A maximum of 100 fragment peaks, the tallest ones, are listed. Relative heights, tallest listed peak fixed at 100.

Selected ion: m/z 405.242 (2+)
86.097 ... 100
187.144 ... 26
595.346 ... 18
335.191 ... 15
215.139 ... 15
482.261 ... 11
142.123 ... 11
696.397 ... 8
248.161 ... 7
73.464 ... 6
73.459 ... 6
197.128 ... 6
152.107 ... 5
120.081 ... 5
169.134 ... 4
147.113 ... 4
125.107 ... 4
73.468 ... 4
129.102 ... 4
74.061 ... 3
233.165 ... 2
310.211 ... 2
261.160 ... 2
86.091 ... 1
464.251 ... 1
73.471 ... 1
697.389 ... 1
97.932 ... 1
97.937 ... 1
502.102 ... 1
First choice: LTLFSTK
Confidence: confident
Intensity explained: 83%; Bond coverage: 6 of 6; Protein's organism: Nematostella vectensis; Measured neutral mass: 808.469 Da; Stretches of unproven order: none
Annotated peaks:
- immonium L/I, 86.097
- a2, 187.144
- y5, 595.346
- y3, 335.191
- b2, 215.139
- y4, 482.261
- y6, 696.397
- y2, 248.161
- b2-H2O, 197.128
- immonium F, 120.081
- y1, 147.113
- y1-H2O, 129.102
- immonium T, 74.061
- internal LF-CO, 233.165
- b3-H2O, 310.211
- internal LF, 261.160
- y4-H2O, 464.251

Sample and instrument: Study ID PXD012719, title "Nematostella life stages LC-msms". Sample source (organism): Nematostella vectensis. Enzymatic digestion was performed using trypsin. Acquisition details: instrument Q Exactive, fragmentation HCD.